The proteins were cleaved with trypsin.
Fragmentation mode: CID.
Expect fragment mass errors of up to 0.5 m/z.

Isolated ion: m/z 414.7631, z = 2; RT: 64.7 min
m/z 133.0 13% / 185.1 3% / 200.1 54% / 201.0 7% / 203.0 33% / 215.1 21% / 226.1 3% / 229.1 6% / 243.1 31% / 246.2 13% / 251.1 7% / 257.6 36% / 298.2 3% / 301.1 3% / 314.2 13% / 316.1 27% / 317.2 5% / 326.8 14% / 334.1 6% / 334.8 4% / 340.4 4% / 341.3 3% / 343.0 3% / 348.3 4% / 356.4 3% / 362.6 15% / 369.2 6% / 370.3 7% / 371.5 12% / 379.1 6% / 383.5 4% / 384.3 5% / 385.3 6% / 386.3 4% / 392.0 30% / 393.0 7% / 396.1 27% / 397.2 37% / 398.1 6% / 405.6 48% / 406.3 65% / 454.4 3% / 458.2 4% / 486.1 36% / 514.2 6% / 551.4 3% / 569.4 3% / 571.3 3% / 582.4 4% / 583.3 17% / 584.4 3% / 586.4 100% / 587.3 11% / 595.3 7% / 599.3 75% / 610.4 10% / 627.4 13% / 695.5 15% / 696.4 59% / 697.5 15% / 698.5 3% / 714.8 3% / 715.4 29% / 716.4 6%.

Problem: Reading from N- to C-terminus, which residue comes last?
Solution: Asparagine [N].

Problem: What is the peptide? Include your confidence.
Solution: IEKIVIN (good)

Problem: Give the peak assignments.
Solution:
y1	133.0
a2	215.1
y2-NH3	229.1
b2	243.1
y2	246.2
precursor-H2O++	405.6
y4	458.2
y5-NH3	569.4
b5	583.3
b5 13C	584.4
y5	586.4
y5 13C	587.3
b6	696.4
b6 13C	697.5
y6	715.4
y6 13C	716.4

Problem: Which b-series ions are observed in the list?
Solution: b2, b5 and b6.

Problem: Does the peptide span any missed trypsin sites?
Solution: Missed cleavages: 1; C-terminal to K3.

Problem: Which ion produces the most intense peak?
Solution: The peak at m/z 586.4 is y5: the last 5 residues (KIVIN), charge 1+.

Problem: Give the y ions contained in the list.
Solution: y1, y2, y4, y5 and y6.